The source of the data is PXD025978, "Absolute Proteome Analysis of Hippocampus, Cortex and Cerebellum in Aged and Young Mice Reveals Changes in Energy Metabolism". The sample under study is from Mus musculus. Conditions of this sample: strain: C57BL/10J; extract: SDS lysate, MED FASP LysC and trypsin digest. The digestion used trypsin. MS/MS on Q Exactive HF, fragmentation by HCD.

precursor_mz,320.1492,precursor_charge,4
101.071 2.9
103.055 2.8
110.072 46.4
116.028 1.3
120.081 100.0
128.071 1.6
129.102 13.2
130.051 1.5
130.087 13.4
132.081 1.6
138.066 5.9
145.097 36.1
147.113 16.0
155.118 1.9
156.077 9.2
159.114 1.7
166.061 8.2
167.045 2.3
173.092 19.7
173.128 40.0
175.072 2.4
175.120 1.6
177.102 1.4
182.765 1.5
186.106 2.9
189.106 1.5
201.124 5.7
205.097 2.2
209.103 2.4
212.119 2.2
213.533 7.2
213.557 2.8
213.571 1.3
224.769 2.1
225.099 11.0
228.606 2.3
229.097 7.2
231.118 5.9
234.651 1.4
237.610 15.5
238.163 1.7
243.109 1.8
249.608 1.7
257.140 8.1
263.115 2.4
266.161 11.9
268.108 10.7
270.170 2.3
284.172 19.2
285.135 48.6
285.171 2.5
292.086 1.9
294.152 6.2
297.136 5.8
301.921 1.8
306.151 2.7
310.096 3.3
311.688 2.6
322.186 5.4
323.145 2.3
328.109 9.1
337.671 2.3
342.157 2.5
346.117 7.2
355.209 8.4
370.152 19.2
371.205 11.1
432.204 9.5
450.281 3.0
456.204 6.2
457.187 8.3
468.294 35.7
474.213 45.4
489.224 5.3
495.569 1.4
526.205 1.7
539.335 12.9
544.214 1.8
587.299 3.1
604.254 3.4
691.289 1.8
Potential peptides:
1) FHFGDSLCSHK | 0.99
Modifications: none | Calculated monoisotopic mass: 1276.5659 Da | Explained intensity: 64% | Cleavages seen: 9 of 10 | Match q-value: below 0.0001 | Protein match: Mitochondrial-processing peptidase subunit beta (Pmpcb, Q9CXT8)
Identified fragments: {"imm F": 120.08, "b2": 285.14, "imm H": 110.07, "y4": 474.21, "internal-SL-CO": 173.13, "y2": 284.17, "y1": 147.11, "y4++": 237.61, "y1-NH3": 130.09, "y1-H2O": 129.10, "y2-H2O": 266.16, "y3": 371.21, "internal-SH": 225.10, "b3": 432.20, "internal-CSH": 328.11, "y4-NH3": 457.19, "a2": 257.14, "y4-NH3++": 229.10, "y5++": 294.15, "y4-H2O": 456.20, "internal-SL": 201.12, "b4": 489.22, "b5": 604.25, "internal-CSH-H2O": 310.10, "y5": 587.30, "y3++": 186.11, "internal-HFG": 342.16, "y6++": 337.67, "y4-H2O++": 228.61, "internal-FG": 205.10, "b6": 691.29, "y3-H2O++": 177.10}